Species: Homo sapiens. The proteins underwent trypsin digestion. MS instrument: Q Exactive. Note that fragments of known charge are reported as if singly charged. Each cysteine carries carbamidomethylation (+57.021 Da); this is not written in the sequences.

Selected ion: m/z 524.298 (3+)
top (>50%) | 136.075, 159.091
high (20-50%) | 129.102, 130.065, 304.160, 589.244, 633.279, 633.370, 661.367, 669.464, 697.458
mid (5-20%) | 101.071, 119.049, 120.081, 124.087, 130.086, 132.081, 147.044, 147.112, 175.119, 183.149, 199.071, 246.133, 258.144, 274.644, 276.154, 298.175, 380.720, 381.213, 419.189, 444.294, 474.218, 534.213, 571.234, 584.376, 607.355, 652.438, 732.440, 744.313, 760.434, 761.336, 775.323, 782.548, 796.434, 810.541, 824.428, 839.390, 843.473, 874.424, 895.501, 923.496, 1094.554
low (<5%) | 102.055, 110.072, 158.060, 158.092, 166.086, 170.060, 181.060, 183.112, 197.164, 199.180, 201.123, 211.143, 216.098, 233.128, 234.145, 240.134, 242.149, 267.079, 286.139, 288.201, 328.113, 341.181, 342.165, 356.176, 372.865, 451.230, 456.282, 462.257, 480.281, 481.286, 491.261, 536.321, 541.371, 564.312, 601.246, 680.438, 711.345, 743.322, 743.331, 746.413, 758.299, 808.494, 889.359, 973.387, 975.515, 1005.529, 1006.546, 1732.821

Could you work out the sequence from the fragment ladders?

The precursor, m/z 524.298 with charge state 3+, has neutral mass 1569.872 Da.

Beginning at water plus a proton (19.018), read the y ions from the C-terminus:
y1 175.119: +156.101 = R
y2 304.160: +129.041 = E
y3 419.189: +115.029 = D
y4 534.213: +115.024 = D
y5 633.279: +99.066 = V
y6 761.336: +128.057 = Q
y7 874.424: +113.088 = L/I
Step from the last y ion to MH+: 696.46 = a gap, left open

b series, reading in from the N-terminus, initial value a proton (1.007):
b? 584.376: +583.369 = a gap, left open
b? 697.458: +113.082 = L/I
b? 810.541: +113.083 = L/I

The steps fix [583.369]LLQVDDER, where a mass stands for residues that they leave open. Each L may be isoleucine.

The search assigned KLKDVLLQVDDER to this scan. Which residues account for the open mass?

Gap 583.369 -> KLKDV (583.369)
Whole peptide: calculated 1569.873 Da, measured 1569.872.

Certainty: 99%
Matched peaks: 101.071 Imm-Q; 102.055 Imm-E; 158.092 y1-NH3+; 175.119 y1+; 304.160 y2+; 419.189 y3+; 456.282 int(LKDV); 534.213 y4+; 584.376 b5+; 633.279 y5+; 669.464 a6+; 680.438 b6-NH3+; 697.458 b6+; 743.331 y6-H2O+; 744.313 y6-NH3+; 761.336 y6+; 782.548 a7+; 810.541 b7+; 874.424 y7+